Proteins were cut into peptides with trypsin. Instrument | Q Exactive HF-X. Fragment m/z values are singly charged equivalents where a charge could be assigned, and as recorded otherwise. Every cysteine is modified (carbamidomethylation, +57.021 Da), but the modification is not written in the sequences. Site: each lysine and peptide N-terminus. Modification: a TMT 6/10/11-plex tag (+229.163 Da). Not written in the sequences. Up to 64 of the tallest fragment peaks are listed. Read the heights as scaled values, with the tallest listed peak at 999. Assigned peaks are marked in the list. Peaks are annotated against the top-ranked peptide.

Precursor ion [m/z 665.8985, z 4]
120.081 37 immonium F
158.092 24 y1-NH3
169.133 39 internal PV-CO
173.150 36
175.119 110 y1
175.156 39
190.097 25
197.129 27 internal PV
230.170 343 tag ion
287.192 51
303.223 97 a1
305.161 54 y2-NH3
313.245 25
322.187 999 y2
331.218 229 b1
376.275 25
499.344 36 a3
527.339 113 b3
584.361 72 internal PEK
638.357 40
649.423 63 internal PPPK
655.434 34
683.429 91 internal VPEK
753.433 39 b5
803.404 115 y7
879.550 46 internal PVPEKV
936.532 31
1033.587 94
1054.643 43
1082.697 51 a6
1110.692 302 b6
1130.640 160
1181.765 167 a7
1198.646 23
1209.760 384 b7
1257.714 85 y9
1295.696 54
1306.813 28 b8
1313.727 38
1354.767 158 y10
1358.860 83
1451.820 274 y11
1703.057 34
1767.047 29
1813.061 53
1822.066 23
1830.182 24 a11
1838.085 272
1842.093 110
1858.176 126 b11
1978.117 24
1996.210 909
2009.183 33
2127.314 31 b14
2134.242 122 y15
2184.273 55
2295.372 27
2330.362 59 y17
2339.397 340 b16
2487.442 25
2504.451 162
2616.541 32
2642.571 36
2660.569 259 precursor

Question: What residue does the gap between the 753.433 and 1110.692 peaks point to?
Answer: Subtraction gives 357.259, which matches the residue mass of lysine (K) with a TMT 6/10/11-plex tag (357.258).

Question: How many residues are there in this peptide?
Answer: The peptide has 18 residues.

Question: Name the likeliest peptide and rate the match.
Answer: TPVPEKVPPPKPATPDFR
Reliability: 0.99

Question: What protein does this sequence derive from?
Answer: Myosin light chain kinase, smooth muscle (MYLK, Q15746), residues 965 to 982.